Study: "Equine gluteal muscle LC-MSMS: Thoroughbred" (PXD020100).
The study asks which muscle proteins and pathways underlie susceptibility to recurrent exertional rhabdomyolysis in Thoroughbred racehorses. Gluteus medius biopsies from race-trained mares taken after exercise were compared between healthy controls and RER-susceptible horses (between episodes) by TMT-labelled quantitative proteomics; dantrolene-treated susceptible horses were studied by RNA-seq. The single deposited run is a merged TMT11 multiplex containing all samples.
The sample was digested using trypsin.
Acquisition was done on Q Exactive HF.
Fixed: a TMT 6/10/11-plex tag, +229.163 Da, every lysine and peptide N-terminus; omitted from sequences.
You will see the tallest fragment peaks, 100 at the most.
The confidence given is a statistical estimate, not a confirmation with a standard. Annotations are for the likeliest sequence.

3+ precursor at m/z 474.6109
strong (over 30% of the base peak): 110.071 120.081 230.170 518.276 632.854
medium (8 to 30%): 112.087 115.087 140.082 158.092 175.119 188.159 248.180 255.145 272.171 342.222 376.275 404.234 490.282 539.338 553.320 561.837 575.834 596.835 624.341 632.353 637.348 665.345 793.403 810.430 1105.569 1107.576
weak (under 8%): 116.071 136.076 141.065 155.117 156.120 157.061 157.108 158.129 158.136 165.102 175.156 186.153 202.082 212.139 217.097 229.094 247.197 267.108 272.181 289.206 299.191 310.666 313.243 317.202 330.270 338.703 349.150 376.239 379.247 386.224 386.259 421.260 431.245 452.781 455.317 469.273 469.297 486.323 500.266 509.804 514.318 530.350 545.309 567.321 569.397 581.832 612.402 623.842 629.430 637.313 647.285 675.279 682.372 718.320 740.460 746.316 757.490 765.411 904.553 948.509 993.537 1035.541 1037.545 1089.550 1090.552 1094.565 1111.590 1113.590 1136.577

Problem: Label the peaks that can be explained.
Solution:
112.087 → imm. R-NH3
120.081 → imm. F
157.108 → y1-H2O+
158.092 → y1-NH3+
175.119 → y1+
230.170 → whole tag
255.145 → y2-NH3+
272.171 → y2+
289.206 → a1+
317.202 → b1+
349.150 → int(SNF)
376.239 → a2+
379.247 → y4++
386.224 → b2-H2O+
404.234 → b2+
452.781 → y5++
490.282 → a3+
500.266 → b3-H2O+
509.804 → y6++
518.276 → b3+
553.320 → y7++
567.321 → b6-NH3++
575.834 → b6++
612.402 → y3-NH3+
629.430 → y3+
637.348 → a4+
665.345 → b4+
740.460 → y4-NH3+
757.490 → y4+
765.411 → a5+
793.403 → b5+
904.553 → y5+

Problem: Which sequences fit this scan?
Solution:
1) SSNFQKPR (confident, 99%)

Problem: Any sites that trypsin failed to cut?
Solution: None.

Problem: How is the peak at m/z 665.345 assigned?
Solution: m/z 665.345 is assigned as b4+, that is, the first 4 residues (SSNF), charge 1+.

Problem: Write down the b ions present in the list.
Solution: b1, b2, b3, b4, b5 and b6.